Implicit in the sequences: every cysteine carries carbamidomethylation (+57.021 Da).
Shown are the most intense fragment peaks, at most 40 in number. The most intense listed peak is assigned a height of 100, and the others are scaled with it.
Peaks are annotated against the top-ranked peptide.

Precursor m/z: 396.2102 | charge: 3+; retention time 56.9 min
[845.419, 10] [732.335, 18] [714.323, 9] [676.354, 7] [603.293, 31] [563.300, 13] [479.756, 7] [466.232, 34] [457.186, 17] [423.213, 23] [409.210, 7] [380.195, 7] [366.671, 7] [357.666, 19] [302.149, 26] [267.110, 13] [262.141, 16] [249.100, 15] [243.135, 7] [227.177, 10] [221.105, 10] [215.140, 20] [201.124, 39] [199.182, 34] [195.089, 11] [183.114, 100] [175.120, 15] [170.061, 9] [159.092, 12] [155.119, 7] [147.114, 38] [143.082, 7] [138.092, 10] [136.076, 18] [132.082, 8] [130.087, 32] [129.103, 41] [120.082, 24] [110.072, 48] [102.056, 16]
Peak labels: y1+ +K at 147.11, y2+ +D at 262.14, y3+ +F at 409.21, y4+ +G at 466.23, y5+ +H at 603.29, y5++ at 302.15, y6+ +E at 732.34, y6++ at 366.67, y7+ +L at 845.42, y7++ at 423.21, y8++ +L at 479.76, y1-H2O+ at 129.10, y1-NH3+ at 130.09, y6-H2O+ at 714.32, y6-H2O++ at 357.67, a1+ at 102.06, a2+ at 201.12, internal HG at 195.09, internal LL-CO at 199.18, internal LE-CO at 215.14, internal LL at 227.18, internal LE at 243.14, internal EH-H2O at 249.10, internal EH at 267.11, internal LEH at 380.20, internal HGFD at 457.19, immonium H at 110.07, immonium F at 120.08
Best match: EVLLEHGFDK
Certainty: 99%
Modified residues: none; Chemical formula: C54H83N13O17; Calculated monoisotopic mass: 1185.6030 Da; Cleavages seen: 8 of 9; From protein: Elf1p (ELF1, A0A1D8PTY4); Residues: 972-981; Taxon: Candida albicans; Measured neutral mass: 1185.609 Da

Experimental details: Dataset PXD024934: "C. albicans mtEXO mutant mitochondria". In terms of species, the sample is from Candida albicans. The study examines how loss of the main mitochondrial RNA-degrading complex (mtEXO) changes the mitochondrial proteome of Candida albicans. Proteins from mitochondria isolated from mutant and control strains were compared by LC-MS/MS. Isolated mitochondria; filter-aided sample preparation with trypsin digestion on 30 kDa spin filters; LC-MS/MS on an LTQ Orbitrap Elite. Digestion enzyme: trypsin. Note that the data were acquired on LTQ Orbitrap Elite with HCD fragmentation.